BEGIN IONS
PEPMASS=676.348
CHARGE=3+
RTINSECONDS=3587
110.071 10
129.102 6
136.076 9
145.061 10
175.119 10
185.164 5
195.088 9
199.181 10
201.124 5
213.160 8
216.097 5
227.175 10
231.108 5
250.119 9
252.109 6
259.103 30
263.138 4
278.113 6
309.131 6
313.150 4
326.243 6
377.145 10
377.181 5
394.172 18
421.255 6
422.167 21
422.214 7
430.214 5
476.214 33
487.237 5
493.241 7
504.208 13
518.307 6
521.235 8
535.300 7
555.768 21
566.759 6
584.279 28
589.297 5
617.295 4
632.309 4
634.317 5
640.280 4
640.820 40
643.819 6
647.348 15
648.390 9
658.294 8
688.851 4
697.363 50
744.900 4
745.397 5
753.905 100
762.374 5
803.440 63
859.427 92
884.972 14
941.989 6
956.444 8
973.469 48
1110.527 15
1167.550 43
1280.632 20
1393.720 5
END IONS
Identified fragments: y(1) +R (175.119); y(4) +NKT (518.307); y(5) +E (647.348); y(6) +D (762.374); y(7) +P (859.427); y(7)++ (430.214); y(8) +N (973.469); y(8)++ (487.237); y(9) +H (1110.527); y(9)++ (555.768); y(10) +G (1167.550); y(10)++ (584.279); y(11) +I (1280.632); y(11)++ (640.820); y(12) +I (1393.720); y(12)++ (697.363); y(13)++ +I (753.905); y(14)++ +V (803.440); y(15)++ +Y (884.972); y(16)++ +N (941.989); b(2) +SG (145.061); b(3) +N (259.103); b(4) +Y (422.167); b(5) +V (521.235); b(6) +I (634.317); y(8)-NH3 (956.444); y(11)-NH3++ (632.309); y(12)-NH3++ (688.851); y(13)-H2O++ (744.900); y(13)-NH3++ (745.397); b(5)-NH3 (504.208); b(6)-NH3 (617.295); a(3) (231.108); a(4) (394.172); a(5) (493.241); VI-CO internal (185.164); GH internal (195.088); II-CO internal (199.181); VI internal (213.160); II internal (227.175); NY-CO internal (250.119); HN internal (252.109); YV internal (263.138); NY internal (278.113); GHN internal (309.131); VII internal (326.243); NYV internal (377.181); IIGH internal (421.255); IGHN internal (422.214); imm(H) (110.071); imm(Y) (136.076)
Likeliest peptide: SGNYVIIIGHNPDENKTR, near certain
Mods: none; Theoretical neutral mass: 2026.0232 Da; Share of listed intensity explained: 89%; Cleavages seen: 14 of 17; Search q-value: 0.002; From protein: Large ribosomal subunit protein uL2B (RPL2B, P0CX46); Location: 130-147; Specificity: one end was not made by the enzyme; Order taken from the database: S1-G2, N15-T17

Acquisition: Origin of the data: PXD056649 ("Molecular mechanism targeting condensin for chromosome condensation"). Sample species: Saccharomyces cerevisiae. Crosslinking mass spectrometry of recombinant budding yeast proteins to map how the shugoshin Sgo1 binds the condensin subunit Ycg1. Full-length Sgo1 with the condensin holo-complex, and an Sgo1 fragment (350-590) with a Ycg1-Brn1 subcomplex, were crosslinked with BS3 or EDC and the crosslinked bands were digested and analysed. Purified proteins crosslinked with BS3 (or EDC/NHS), resolved by SDS-PAGE, bands reduced, alkylated, digested with GluC plus trypsin or trypsin only; EASY-Spray 50 cm C18 nanoLC, Orbitrap Fusion Lumos, high/high MS and MS2 in Orbitrap. Sample conditions: material: recombinant full-length Sgo1 with condensin holo-complex; treatment: BS3 crosslinking; extract: gel band, GluC then trypsin digest. The enzyme used for digestion was trypsin. Spectrometer: Orbitrap Fusion Lumos.